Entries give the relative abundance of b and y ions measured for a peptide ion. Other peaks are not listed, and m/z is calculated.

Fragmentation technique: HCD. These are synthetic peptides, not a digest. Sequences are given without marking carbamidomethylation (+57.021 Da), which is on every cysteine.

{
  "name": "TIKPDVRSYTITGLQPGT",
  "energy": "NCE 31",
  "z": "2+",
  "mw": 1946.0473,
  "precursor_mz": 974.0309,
  "peaks": [[120.066, 1, "y1+"], [177.087, 6, "y2+"], [215.139, 8, "b2+"], [274.140, 100, "y3+"], [343.234, 3, "b3+"], [402.198, 8, "y4+"], [555.314, 2, "b5+"], [581.317, 4, "b10++"], [637.859, 3, "b11++"], [673.352, 2, "y7+"], [688.383, 4, "b12++"], [716.893, 18, "b13++"], [773.435, 22, "b14++"], [837.465, 37, "b15++"], [866.965, 5, "y16++"], [1060.579, 2, "b9+"], [1161.626, 3, "b10+"], [1274.710, 8, "b11+"], [1293.680, 2, "y12+"], [1375.758, 4, "b12+"], [1392.748, 7, "y13+"], [1432.779, 7, "b13+"], [1545.864, 18, "b14+"], [1604.828, 17, "y15+"], [1673.922, 35, "b15+"]]
}

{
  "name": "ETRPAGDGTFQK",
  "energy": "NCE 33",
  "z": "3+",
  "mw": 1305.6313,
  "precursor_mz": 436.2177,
  "peaks": [[147.113, 48, "y1+"], [275.171, 35, "y2+"], [387.199, 48, "b3+"], [422.240, 100, "y3+"], [523.287, 35, "y4+"], [538.778, 9, "y10++"], [555.289, 4, "b5+"], [580.309, 74, "y5+"], [589.302, 13, "y11++"], [612.310, 9, "b6+"], [695.336, 26, "y6+"], [727.337, 13, "b7+"], [752.357, 26, "y7+"], [784.358, 9, "b8+"], [823.394, 13, "y8+"], [885.406, 4, "b9+"]]
}

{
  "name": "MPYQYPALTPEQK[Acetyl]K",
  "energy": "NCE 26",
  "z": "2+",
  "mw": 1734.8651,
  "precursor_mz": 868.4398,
  "peaks": [[147.113, 2, "y1+"], [229.101, 4, "b2+"], [317.218, 6, "y2+"], [392.164, 12, "b3+"], [445.277, 4, "y3+"], [520.222, 24, "b4+"], [527.301, 3, "y9++"], [574.320, 1, "y4+"], [608.832, 4, "y10++"], [671.372, 35, "y5+"], [672.862, 1, "y11++"], [683.286, 32, "b5+"], [754.393, 4, "y12++"], [772.420, 15, "y6+"], [780.339, 1, "b6+"], [795.387, 2, "b13++"], [802.920, 15, "y13++"], [851.376, 2, "b7+"], [885.504, 6, "y7+"], [956.541, 5, "y8+"], [964.460, 6, "b8+"], [1053.594, 100, "y9+"], [1065.507, 7, "b9+"], [1216.657, 25, "y10+"], [1291.603, 1, "b11+"], [1344.716, 6, "y11+"], [1419.661, 1, "b12+"], [1507.779, 5, "y12+"]]
}

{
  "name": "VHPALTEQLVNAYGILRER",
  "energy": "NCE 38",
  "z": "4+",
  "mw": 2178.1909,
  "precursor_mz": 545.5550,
  "peaks": [[175.119, 15, "y1+"], [237.135, 31, "b2+"], [287.177, 3, "y4++"], [304.162, 3, "y2+"], [372.230, 7, "y6++"], [374.703, 1, "b7++"], [405.224, 9, "b4+"], [453.761, 10, "y7++"], [489.280, 15, "y8++"], [518.309, 13, "b5+"], [546.301, 100, "y9++"], [573.347, 1, "y4+"], [595.836, 60, "y10++"], [601.830, 2, "b11++"], [619.356, 7, "b6+"], [652.378, 32, "y11++"], [716.407, 15, "y12++"], [743.452, 5, "y6+"], [748.399, 9, "b7+"], [780.928, 3, "y13++"], [831.452, 3, "y14++"], [876.457, 16, "b8+"], [906.516, 4, "y7+"], [989.541, 4, "b9+"]]
}

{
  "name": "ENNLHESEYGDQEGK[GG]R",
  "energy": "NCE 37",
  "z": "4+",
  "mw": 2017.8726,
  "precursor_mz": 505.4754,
  "peaks": [[175.119, 30, "y1+"], [209.132, 9, "y2++"], [244.093, 11, "b2+"], [417.257, 34, "y2+"], [423.707, 3, "y6++"], [474.278, 100, "y3+"], [603.321, 67, "y4+"], [608.279, 5, "b5+"], [731.379, 14, "y5+"], [737.321, 6, "b6+"], [824.353, 9, "b7+"], [846.406, 12, "y6+"], [903.428, 17, "y7+"], [953.396, 9, "b8+"]]
}

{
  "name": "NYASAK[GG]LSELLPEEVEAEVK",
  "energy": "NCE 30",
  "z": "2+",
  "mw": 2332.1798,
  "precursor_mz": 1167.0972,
  "peaks": [[147.113, 3, "y1+"], [246.181, 8, "y2+"], [278.114, 20, "b2+"], [349.151, 19, "b3+"], [375.224, 4, "y3+"], [436.183, 7, "b4+"], [446.261, 11, "y4+"], [507.220, 4, "b5+"], [575.304, 12, "y5+"], [674.372, 8, "y6+"], [749.358, 15, "b6+"], [803.415, 6, "y7+"], [862.442, 14, "b7+"], [913.991, 3, "y15++"], [932.457, 3, "y8+"], [949.474, 5, "b8+"], [993.026, 3, "y17++"], [1028.544, 5, "y18++"], [1029.510, 100, "y9+"], [1078.516, 5, "b9+"], [1110.076, 6, "y19++"], [1142.594, 31, "y10+"], [1191.600, 8, "b10+"], [1255.678, 15, "y11+"], [1304.684, 13, "b11+"], [1384.721, 9, "y12+"], [1471.753, 32, "y13+"], [1584.837, 18, "y14+"], [1826.975, 4, "y15+"], [1898.012, 1, "y16+"], [1985.044, 2, "y17+"]]
}

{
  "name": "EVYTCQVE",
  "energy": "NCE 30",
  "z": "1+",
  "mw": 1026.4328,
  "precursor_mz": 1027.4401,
  "peaks": [[148.060, 39, "y1+"], [229.118, 100, "b2+"], [375.187, 40, "y3+"], [392.182, 86, "b3+"], [493.229, 72, "b4+"], [535.218, 75, "y4+"], [653.260, 23, "b5+"], [781.319, 49, "b6+"], [880.387, 33, "b7+"]]
}

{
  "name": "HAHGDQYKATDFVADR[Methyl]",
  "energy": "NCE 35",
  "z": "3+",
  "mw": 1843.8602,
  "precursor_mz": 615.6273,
  "peaks": [[189.135, 79, "y1+"], [209.103, 89, "b2+"], [304.162, 4, "y2+"], [323.638, 9, "b6++"], [375.199, 22, "y3+"], [474.267, 26, "y4+"], [504.736, 5, "b9++"], [518.211, 19, "b5+"], [518.775, 6, "y9++"], [621.336, 61, "y5+"], [646.269, 31, "b6+"], [736.362, 41, "y6+"], [750.360, 17, "y13++"], [809.333, 29, "b7+"], [818.889, 36, "y14++"], [837.410, 68, "y7+"], [854.408, 18, "y15++"], [908.447, 100, "y8+"], [1036.542, 25, "y9+"], [1199.605, 6, "y10+"]]
}

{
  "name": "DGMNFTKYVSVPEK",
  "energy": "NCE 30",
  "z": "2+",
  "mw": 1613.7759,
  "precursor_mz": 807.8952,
  "peaks": [[147.113, 18, "y1+"], [276.155, 8, "y2+"], [304.096, 4, "b3+"], [373.208, 100, "y3+"], [418.139, 7, "b4+"], [472.277, 5, "y4+"], [559.309, 10, "y5+"], [565.208, 7, "b5+"], [599.329, 3, "y10++"], [656.351, 8, "y11++"], [658.377, 6, "y6+"], [666.255, 4, "b6+"], [721.871, 2, "y12++"], [750.382, 13, "y13++"], [794.350, 2, "b7+"], [821.440, 12, "y7+"], [949.535, 6, "y8+"], [957.413, 7, "b8+"], [1050.583, 10, "y9+"], [1056.482, 8, "b9+"], [1143.514, 5, "b10+"], [1197.651, 4, "y10+"], [1242.582, 8, "b11+"], [1311.694, 3, "y11+"]]
}

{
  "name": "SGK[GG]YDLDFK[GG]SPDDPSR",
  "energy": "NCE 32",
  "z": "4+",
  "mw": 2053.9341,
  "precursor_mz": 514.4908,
  "peaks": [[145.061, 5, "b2+"], [175.119, 7, "y1+"], [180.106, 13, "y3++"], [237.619, 2, "y4++"], [262.151, 9, "y2+"], [333.148, 4, "b5++"], [343.659, 16, "y6++"], [359.204, 100, "y3+"], [387.199, 22, "b3+"], [474.231, 26, "y4+"], [508.244, 12, "y8++"], [550.262, 8, "b4+"], [581.778, 10, "y9++"], [589.258, 13, "y5+"], [639.291, 3, "y10++"], [665.289, 24, "b5+"], [686.310, 61, "y6+"], [773.342, 58, "y7+"], [778.373, 5, "b6+"], [893.400, 6, "b7+"], [1015.480, 5, "y8+"], [1040.468, 3, "b8+"]]
}

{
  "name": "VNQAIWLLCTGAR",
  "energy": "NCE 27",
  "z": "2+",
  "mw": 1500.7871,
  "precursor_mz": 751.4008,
  "peaks": [[175.119, 3, "y1+"], [214.119, 10, "b2+"], [246.156, 2, "y2+"], [303.178, 5, "y3+"], [342.177, 21, "b3+"], [404.225, 8, "y4+"], [413.214, 36, "b4+"], [488.755, 2, "y8++"], [526.298, 16, "b5+"], [564.256, 28, "y5+"], [644.845, 3, "y11++"], [677.340, 39, "y6+"], [712.378, 7, "b6+"], [790.424, 38, "y7+"], [825.462, 5, "b7+"], [938.546, 2, "b8+"], [976.503, 100, "y8+"], [1089.587, 36, "y9+"], [1160.625, 21, "y10+"], [1288.683, 6, "y11+"]]
}